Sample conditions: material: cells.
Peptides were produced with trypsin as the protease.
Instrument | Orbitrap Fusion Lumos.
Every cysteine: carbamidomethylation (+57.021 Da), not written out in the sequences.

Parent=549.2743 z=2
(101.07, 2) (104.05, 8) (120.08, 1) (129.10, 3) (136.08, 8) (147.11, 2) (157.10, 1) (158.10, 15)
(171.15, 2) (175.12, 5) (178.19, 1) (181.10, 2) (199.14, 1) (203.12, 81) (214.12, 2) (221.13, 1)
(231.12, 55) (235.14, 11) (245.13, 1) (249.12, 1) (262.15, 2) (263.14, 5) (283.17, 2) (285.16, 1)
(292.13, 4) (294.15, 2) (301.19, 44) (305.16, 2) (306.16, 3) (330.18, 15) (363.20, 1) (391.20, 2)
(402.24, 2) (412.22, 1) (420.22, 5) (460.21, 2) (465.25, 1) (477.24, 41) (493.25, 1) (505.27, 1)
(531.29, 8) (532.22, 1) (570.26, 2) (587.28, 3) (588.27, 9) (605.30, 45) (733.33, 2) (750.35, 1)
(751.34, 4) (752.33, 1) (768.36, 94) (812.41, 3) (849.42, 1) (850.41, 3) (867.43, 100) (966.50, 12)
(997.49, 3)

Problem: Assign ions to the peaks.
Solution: {"175.12": "y1+ +R", "262.15": "y2+ +S", "363.20": "y3+ +T", "420.22": "y4+ +G", "477.24": "y5+ +G", "605.30": "y6+ +Q", "768.36": "y7+ +Y", "867.43": "y8+ +V", "966.50": "y9+ +V", "231.12": "b2+ +MV", "330.18": "b3+ +V", "493.25": "b4+ +Y", "245.13": "y2-NH3+", "460.21": "y5-NH3+", "587.28": "y6-H2O+", "588.27": "y6-NH3+", "294.15": "y6-H2O++", "750.35": "y7-H2O+", "751.34": "y7-NH3+", "849.42": "y8-H2O+", "850.41": "y8-NH3+", "203.12": "a2+", "465.25": "a4+", "171.15": "int. VV-CO", "199.14": "int. VV", "235.14": "int. VY-CO", "263.14": "int. VY", "292.13": "int. YQ", "391.20": "int. VYQ", "101.07": "imm. Q", "104.05": "imm. M", "136.08": "imm. Y"}

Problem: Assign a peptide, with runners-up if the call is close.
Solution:
1) MVVYQGGTSR, probability 99%

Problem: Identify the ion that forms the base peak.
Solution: m/z 867.43 represents y8+, namely the last 8 residues (VYQGGTSR), charge 1+.